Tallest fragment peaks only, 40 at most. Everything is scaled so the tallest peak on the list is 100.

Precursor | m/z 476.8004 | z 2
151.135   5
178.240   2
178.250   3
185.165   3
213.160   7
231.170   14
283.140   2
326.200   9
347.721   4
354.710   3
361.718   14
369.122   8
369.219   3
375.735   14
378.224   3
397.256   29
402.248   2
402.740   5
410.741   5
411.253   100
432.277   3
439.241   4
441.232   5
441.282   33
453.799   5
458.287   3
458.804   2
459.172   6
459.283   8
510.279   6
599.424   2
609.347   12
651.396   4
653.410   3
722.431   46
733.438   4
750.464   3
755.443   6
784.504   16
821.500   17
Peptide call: APGQRVLVL [99%]
Molecular formula: C43H77N13O11
Calculated monoisotopic mass: 951.5866 Da
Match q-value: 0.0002
Protein match: Ubiquitin-like modifier-activating enzyme 7 (UBA7, P41226)
Measured neutral mass: 951.586 Da
Annotated peaks: b8^2 411.253, b7 722.431, y8^2 441.282, b8 821.500, y7 784.504, b7^2 361.718, y2 231.170, b6 609.347, y2-H2O 213.160, b5 510.279, b8-NH3^2 402.740, internal PGQR 439.241, internal PGQRVL 651.396, internal PGQ 283.140, b8-H2O^2 402.248, y5 599.424

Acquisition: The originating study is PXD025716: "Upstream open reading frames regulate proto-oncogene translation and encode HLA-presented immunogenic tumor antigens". Derived from Homo sapiens. Immunopeptidome study searching for HLA class I ligands derived from upstream open reading frames (uORFs) in malignant and benign tissues to find tumor-associated antigens. This deposit holds only benign CD34-enriched hematopoietic progenitor cells from five donors, each measured in 3 to 5 technical replicate injections. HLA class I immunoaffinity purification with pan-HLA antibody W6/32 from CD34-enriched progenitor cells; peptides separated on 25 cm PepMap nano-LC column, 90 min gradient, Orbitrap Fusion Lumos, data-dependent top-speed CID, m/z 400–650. Conditions of this sample: material: CD34-enriched hematopoietic progenitor cells from mobilized blood; clinical group: benign (no hematological malignancy); extract: HLA class I peptides (W6/32 immunoaffinity); method: nano-LC-MS/MS, Orbitrap Fusion Lumos, CID, positive. Prep note: protease digestion skipped. MS2 fragmentation method: CID.